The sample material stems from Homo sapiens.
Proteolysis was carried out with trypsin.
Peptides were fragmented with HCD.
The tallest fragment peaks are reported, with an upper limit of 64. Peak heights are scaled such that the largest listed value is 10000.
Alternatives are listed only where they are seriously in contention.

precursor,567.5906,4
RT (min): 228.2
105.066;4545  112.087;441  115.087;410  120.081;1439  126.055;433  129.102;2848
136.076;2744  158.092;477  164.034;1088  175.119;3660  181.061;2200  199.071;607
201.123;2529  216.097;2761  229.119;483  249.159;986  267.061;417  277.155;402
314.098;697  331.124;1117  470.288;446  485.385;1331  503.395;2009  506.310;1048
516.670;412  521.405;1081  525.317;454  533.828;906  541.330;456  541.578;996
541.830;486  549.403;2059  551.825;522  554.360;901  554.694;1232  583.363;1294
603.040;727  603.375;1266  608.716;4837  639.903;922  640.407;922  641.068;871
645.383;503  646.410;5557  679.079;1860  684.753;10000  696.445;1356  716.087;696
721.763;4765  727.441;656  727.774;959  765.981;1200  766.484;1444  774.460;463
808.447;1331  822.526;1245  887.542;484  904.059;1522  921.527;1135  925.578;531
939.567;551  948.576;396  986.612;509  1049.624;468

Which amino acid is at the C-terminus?
Residue: arginine (R).

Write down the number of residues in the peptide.
Its length is 18 residues.

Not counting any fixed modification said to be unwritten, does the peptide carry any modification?
No, there is none to report.

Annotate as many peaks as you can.
112.087 imm(R-NH3), 120.081 imm(F), 136.076 imm(Y), 158.092 y1-NH3, 175.119 y1, 199.071 b2-NH3, 201.123 int(DI-CO), 216.097 b2, 229.119 int(DI), 249.159 int(IY-CO), 277.155 int(IY), 314.098 b3-NH3, 331.124 b3, 506.310 y4, 516.670 y12 3+, 525.317 y8-NH3 2+, 533.828 y8 2+, 554.360 y13 3+, 554.694 y13 3+ 13C, 583.363 y9 2+, 608.716 y14 3+, 639.903 y10 2+, 640.407 y10 2+ 13C, 645.383 y5-NH3, 646.410 y15 3+, 684.753 y16 3+, 696.445 y11 2+, 727.441 y17 3+, 727.774 y17 3+ 13C, 765.981 y12-NH3 2+, 766.484 y12-NH3 2+ 13C, 808.447 y6-NH3, 822.526 y13-NH3 2+, 904.059 y14-NH3 2+, 921.527 y7-NH3, 1049.624 y8-NH3

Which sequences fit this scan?
- SQDIYLRLLVKLYRFLAR [0.99]

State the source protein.
Large ribosomal subunit protein eL18 (RPL18, Q07020), residues 20 to 37.

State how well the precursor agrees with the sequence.
With a calculated m/z of 567.5901, the error comes to +0.8 ppm.